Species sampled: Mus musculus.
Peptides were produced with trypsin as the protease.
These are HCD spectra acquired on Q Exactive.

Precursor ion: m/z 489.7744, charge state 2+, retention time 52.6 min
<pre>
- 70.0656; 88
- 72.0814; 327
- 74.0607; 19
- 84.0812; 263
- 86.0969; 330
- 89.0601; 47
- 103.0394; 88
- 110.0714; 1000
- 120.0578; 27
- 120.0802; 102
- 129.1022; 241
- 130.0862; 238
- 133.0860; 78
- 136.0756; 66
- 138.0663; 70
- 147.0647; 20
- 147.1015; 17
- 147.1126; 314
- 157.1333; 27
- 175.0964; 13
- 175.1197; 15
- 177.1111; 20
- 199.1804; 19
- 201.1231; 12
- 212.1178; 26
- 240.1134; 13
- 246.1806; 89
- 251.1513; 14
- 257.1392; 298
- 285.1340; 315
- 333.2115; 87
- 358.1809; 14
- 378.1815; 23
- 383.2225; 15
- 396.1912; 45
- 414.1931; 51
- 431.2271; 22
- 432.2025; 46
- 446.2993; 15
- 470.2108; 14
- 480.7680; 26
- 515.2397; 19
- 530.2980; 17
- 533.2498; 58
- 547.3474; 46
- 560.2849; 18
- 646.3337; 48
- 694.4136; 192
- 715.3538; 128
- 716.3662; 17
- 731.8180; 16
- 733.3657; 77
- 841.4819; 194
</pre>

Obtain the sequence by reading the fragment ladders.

A precursor at m/z 489.7744 with charge 2+ means a neutral mass of 977.534 Da.

y ladder, starting at 19.018 for water plus a proton, read from the C-terminus:
y1 147.1126: +128.0948 = K
y2 246.1806: +99.0680 = V
y3 333.2115: +87.0309 = S
y4 446.2993: +113.0878 = L/I
y5 547.3474: +101.0481 = T
y6 694.4136: +147.0662 = F
y7 841.4819: +147.0683 = F
Subtracting the last y ion from MH+: 137.06 = H

For the b series, read from the N-terminus and start from a proton (1.007):
b2 285.1340: +284.1267 = a mass that would fit F + H
b3 432.2025: +147.0685 = F
b4 533.2498: +101.0473 = T
b5 646.3337: +113.0839 = L/I
b6 733.3657: +87.0320 = S
MH+ less water exceeds the last b ion by 227.17, corresponding to a mass that would fit K + V

matched_peptide = HFFTLSVK; calculated_mass = 977.533 Da. The masses do not tell L from I, so that choice is not read from the ladders.

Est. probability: 99%
Peak annotations:
  147.1126 y1
  246.1806 y2
  333.2115 y3
  446.2993 y4
  547.3474 y5
  694.4136 y6
  841.4819 y7
  285.1340 b2
  432.2025 b3
  533.2498 b4
  646.3337 b5
  733.3657 b6
  129.1022 y1-H2O
  130.0862 y1-NH3
  414.1931 b3-H2O
  515.2397 b4-H2O
  715.3538 b6-H2O
  358.1809 b6-H2O++
  257.1392 a2
  480.7680 p-H2O++
  201.1231 int LS
  378.1815 int FFT-H2O
  396.1912 int FFT
  72.0814 V immonium
  74.0607 T immonium
  84.0812 K-NH3 immonium
  86.0969 L/I immonium
  110.0714 H immonium
  120.0802 F immonium